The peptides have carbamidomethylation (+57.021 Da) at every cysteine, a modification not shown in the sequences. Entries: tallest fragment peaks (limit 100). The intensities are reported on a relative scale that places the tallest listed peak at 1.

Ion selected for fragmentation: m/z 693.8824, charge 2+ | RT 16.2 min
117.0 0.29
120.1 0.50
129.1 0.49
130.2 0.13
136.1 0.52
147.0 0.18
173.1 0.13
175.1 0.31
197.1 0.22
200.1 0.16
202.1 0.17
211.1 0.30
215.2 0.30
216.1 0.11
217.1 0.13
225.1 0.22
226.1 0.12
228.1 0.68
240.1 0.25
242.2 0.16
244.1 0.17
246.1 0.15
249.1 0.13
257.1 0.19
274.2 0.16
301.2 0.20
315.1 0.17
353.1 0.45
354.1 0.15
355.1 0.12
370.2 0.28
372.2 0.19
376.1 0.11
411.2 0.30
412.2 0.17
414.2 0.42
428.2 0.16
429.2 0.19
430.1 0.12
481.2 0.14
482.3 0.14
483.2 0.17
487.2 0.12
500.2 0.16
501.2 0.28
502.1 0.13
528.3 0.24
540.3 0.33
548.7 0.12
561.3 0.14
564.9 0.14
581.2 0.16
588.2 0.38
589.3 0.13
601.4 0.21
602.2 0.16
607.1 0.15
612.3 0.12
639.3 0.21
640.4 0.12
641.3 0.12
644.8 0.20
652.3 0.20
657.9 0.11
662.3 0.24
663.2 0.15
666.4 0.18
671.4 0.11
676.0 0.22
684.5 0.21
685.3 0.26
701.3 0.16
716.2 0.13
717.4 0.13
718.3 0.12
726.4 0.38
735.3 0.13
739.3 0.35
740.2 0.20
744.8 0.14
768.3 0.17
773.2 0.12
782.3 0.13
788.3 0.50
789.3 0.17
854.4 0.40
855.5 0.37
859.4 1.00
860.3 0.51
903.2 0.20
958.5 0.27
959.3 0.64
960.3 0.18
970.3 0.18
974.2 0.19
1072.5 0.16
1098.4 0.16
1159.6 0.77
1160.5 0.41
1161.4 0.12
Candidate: VQSNVASISSPAVK
Probability correct: 99%
Elemental formula: C59H103N17O21
Share of listed intensity explained: 35%
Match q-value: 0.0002
Ion assignments: 147.0 (y(1)), 246.1 (y(2)), 414.2 (y(4)), 501.2 (y(5)), 588.2 (y(6)), 701.3 (y(7)), 788.3 (y(8)), 859.4 (y(9)), 958.5 (y(10)), 1072.5 (y(11)), 1159.6 (y(12)), 228.1 (b(2)), 315.1 (b(3)), 429.2 (b(4)), 528.3 (b(5)), 483.2 (y(5)-H2O), 211.1 (b(2)-NH3), 411.2 (b(4)-H2O), 581.2 (b(6)-H2O), 782.3 (b(8)-NH3), 200.1 (a(2)), 500.2 (a(5)), 589.3 (y(6) isotope), 789.3 (y(8) isotope), 860.3 (y(9) isotope), 1160.5 (y(12) isotope)

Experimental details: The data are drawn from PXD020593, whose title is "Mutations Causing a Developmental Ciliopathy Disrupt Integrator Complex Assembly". Species in the dataset: Drosophila melanogaster and Homo sapiens. Proteolysis was carried out with trypsin. Instrument | Orbitrap Fusion. Expect fragment mass errors of up to 0.5 m/z.